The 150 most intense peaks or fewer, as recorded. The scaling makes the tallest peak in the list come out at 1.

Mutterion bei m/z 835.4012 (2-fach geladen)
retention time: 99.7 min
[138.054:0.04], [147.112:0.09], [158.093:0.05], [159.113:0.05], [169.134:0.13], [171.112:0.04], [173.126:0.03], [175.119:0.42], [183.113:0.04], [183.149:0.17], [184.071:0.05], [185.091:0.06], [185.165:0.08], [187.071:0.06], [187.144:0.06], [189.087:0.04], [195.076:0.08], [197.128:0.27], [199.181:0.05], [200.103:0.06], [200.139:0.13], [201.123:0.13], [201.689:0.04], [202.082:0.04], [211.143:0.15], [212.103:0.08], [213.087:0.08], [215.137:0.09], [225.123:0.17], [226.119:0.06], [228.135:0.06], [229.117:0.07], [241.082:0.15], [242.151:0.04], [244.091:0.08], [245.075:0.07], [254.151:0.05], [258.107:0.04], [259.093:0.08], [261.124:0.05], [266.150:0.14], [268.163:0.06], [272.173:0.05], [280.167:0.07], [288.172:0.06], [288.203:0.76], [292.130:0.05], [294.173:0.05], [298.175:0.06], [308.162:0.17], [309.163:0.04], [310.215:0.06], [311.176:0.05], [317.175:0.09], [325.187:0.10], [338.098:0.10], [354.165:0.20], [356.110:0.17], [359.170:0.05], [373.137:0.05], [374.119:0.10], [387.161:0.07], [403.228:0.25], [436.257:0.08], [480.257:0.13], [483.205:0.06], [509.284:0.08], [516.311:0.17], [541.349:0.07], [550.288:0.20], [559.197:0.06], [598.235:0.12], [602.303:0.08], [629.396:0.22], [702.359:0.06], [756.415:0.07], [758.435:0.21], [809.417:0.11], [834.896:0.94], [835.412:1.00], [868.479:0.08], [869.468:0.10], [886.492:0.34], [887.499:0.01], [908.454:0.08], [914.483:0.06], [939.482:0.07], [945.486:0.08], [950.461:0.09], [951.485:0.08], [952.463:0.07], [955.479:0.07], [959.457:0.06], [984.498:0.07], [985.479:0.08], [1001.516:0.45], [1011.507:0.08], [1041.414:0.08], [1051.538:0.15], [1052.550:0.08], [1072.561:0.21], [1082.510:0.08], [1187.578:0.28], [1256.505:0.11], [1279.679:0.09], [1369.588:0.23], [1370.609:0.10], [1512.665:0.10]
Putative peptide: (-17.03)-QIEEDADQEIIDLR
Est. probability: 99%
Competing matches: none found
Formula: C70H112N18O29
Theoretical neutral mass: 1668.7843 Da
Intensity explained: 41%
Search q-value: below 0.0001
Source protein: Uncharacterized protein (g.23177, A0A1B6F2U8)
Location: 167-180
Precursor neutral mass: 1668.788 Da
Residues the ladder does not order: Q1-I2
Identified fragments: 175.119 is y1, 288.203 is y2, 403.228 is y3, 516.311 is y4, 629.396 is y5, 758.435 is y6, 886.492 is y7, 1001.516 is y8, 1072.561 is y9, 1187.578 is y10, 225.123 is b2, 354.165 is b3, 483.205 is b4, 598.235 is b5, 1041.414 is b9, 158.093 is y1-NH3, 868.479 is y7-H2O, 869.468 is y7-NH3, 984.498 is y8-NH3, 197.128 is a2, 187.071 is internal DA, 201.123 is internal ID-CO, 229.117 is internal ID, 241.082 is internal EE-H2O, 244.091 is internal DQ, 245.075 is internal ED, 258.107 is internal QE, 259.093 is internal EE, 356.110 is internal EED-H2O, 373.137 is internal DQE, 374.119 is internal EED, 887.499 is y7 13C

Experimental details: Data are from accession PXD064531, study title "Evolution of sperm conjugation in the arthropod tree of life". Proteolytic enzyme: trypsin. Instrument: Orbitrap Fusion Lumos.